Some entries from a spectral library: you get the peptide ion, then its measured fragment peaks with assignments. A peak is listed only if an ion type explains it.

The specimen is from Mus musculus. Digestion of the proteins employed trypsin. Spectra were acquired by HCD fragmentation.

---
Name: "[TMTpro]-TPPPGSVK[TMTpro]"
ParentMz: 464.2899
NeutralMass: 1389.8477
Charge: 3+
masses: [155.082, 167.118, 195.113, 242.114, 252.135, 275.698, 305.214, 339.167, 349.187, 378.267, 387.247, 396.251, 406.262, 435.773, 436.219, 444.778, 451.320, 458.288, 484.299, 485.305, 493.305, 503.316, 550.389, 619.410, 637.421, 676.432, 694.443, 754.443, 773.484, 791.495, 823.464, 841.475, 888.547]
heights: [13, 11, 18, 11, 20, 12, 44, 10, 38, 46, 19, 32, 1000, 22, 31, 110, 544, 15, 14, 48, 45, 30, 133, 22, 98, 40, 219, 29, 99, 387, 63, 38, 23]
ion: ["internal PG", "internal PP-CO", "internal PP", "internal PGS", "internal PPG", "y2++", "intact tag", "internal PPGS", "internal PPPG", "a1+", "y5-H2O++", "y5++", "b1+", "y6-H2O++", "internal PPPGS", "y6++", "y1+", "prec-H2O+++", "y7-H2O++", "b2-H2O+", "y7++", "b2+", "y2+", "y3-H2O+", "y3+", "y4-H2O+", "y4+", "b5+", "y5-H2O+", "y5+", "b6-H2O+", "b6+", "y6+"]
Match probability: 99%

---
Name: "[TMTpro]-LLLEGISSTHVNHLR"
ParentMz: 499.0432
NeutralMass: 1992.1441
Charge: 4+
masses: [143.118, 169.061, 171.113, 175.119, 187.071, 215.139, 243.134, 288.203, 300.156, 305.214, 388.220, 390.304, 413.178, 418.298, 425.262, 429.739, 438.744, 482.260, 503.388, 516.771, 525.776, 531.382, 539.305, 582.318, 601.823, 602.318, 610.828, 616.472, 638.373, 644.466, 666.345, 675.350, 731.892, 773.509, 775.432, 830.531, 876.483, 963.512, 1050.544]
heights: [160, 27, 28, 113, 32, 47, 64, 50, 27, 53, 122, 55, 25, 470, 56, 20, 85, 130, 38, 46, 536, 1000, 196, 82, 31, 35, 529, 29, 213, 426, 235, 288, 45, 62, 182, 169, 79, 83, 157]
ion: ["internal GI-CO", "internal EG-H2O", "internal GI", "y1+", "internal EG", "internal LE-CO", "internal LE", "y2+", "internal LEG", "intact tag", "y6++", "a1+", "internal SSTH", "b1+", "y3+", "y7-H2O++", "y7++", "y8++", "a2+", "y9-H2O++", "y9++", "b2+", "y4+", "y10++", "y11-H2O++", "y11-NH3++", "y11++", "a3+", "y5+", "b3+", "y12-H2O++", "y12++", "y13++", "b4+", "y6+", "b5+", "y7+", "y8+", "y9+"]
Match probability: 99%

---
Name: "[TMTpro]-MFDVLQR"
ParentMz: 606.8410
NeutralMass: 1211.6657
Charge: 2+
masses: [120.081, 158.092, 175.119, 286.151, 303.178, 305.213, 436.255, 515.330, 698.351, 777.424, 797.419, 910.501, 1038.563]
heights: [85, 77, 613, 177, 243, 84, 171, 1000, 892, 103, 505, 349, 121]
ion: ["immonium F", "y1-NH3+", "y1+", "y2-NH3+", "y2+", "intact tag", "b1+", "y4+", "b3+", "y6+", "b4+", "b5+", "b6+"]
Match probability: 95%